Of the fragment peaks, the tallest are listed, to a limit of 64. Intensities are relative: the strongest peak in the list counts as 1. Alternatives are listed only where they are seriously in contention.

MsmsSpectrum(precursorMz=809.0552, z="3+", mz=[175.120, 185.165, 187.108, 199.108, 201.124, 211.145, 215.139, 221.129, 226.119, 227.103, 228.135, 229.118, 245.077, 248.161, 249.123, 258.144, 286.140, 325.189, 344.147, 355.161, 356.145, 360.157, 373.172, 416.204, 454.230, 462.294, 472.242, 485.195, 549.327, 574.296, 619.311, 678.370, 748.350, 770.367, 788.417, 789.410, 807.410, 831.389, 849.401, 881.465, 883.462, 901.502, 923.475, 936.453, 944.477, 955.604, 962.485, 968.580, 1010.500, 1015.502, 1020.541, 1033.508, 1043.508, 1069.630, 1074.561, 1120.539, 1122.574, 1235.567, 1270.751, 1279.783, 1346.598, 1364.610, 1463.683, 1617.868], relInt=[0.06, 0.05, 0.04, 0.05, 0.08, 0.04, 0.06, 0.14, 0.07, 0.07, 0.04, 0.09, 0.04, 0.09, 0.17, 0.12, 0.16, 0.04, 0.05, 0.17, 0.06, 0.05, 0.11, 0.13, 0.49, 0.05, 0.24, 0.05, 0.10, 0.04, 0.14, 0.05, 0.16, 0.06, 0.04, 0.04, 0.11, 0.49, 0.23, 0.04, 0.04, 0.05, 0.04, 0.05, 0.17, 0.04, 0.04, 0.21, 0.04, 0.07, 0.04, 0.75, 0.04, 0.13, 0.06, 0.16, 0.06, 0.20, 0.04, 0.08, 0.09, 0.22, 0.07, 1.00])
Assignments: 187.108 = int(SV), 199.108 = int(PE-28), 201.124 = int(VE-28), 215.139 = int(TL), 227.103 = int(PE), 229.118 = int(VE), 245.077 = int(ED), 248.161 = y2, 258.144 = a2, 286.140 = b2, 344.147 = int(VED), 355.161 = b3-18, 356.145 = int(PEE), 373.172 = b3, 454.230 = b4-18, 462.294 = y4, 472.242 = b4, 549.327 = y5, 619.311 = b5, 678.370 = y6, 748.350 = b6, 807.410 = y7, 831.389 = b7-18, 849.401 = b7, 936.453 = y8, 944.477 = b8-18, 962.485 = b8, 1015.502 = y9-18, 1033.508 = y9, 1120.539 = y10, 1235.567 = y11, 1346.598 = y12-18, 1364.610 = y12, 1463.683 = y13
Proposed peptide: [+57.0215]-VESVFETLVEDSPEEESTLTK
Certainty: 75%
Neutral mass: 2424.144 Da

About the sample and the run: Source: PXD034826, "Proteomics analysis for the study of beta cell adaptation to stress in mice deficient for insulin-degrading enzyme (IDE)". Sample source (organism): Mus musculus. The sample: strain: NOD; material: pancreatic islets. Cleaved with trypsin. Which instrument? timsTOF. Peaks come from MaxQuant's processed lists, in which most multiply charged fragments are given as 1+.